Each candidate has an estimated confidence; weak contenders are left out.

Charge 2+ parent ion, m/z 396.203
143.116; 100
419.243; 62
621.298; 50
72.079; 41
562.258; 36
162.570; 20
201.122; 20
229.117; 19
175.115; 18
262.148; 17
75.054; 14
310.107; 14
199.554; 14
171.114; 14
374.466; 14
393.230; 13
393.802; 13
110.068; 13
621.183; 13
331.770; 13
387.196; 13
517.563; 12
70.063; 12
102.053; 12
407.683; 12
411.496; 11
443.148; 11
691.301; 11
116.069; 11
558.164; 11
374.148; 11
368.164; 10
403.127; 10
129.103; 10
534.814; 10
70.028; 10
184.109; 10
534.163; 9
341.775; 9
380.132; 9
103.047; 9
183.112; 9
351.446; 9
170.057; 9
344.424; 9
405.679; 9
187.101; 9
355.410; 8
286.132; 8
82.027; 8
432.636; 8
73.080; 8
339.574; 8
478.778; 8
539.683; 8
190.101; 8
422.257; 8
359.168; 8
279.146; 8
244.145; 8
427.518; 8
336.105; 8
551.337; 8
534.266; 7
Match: GISDPFR, highly likely, 90%
Theoretical neutral mass: 790.3974 Da | Bond coverage: 3 of 6 | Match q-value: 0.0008 | Protein match: Histidine ammonia-lyase (hutH, I3R9R6) | Protein positions: 238-244 | Organism: Haloferax mediterranei
Fragment ions: a2 at 143.116, y3 at 419.243, y5 at 621.298, b2 at 171.114, prec-H2O++ at 387.196, P immonium at 70.063, y4 at 534.266

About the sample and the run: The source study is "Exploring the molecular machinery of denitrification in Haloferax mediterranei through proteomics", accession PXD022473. organism=Haloferax mediterranei ATCC 33500. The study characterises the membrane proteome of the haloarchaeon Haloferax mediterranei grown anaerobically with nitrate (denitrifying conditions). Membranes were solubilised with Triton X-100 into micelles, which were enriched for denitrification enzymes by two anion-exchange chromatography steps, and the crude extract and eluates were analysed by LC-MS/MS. The sample: strain: R-4 (ATCC 33500); material: membrane fraction (detergent micelles); genotype: wild type; treatment: anaerobic with 50 mM nitrate (denitrifying); time: 6 days anaerobic incubation; medium: 20% salt water with 0.5% yeast extract; extract: Triton X-100 solubilised membrane proteins; method: reversed-phase peptide LC, positive ESI QTOF, Auto MS/MS. Proteins were cut into peptides with trypsin. Fragmented by CID.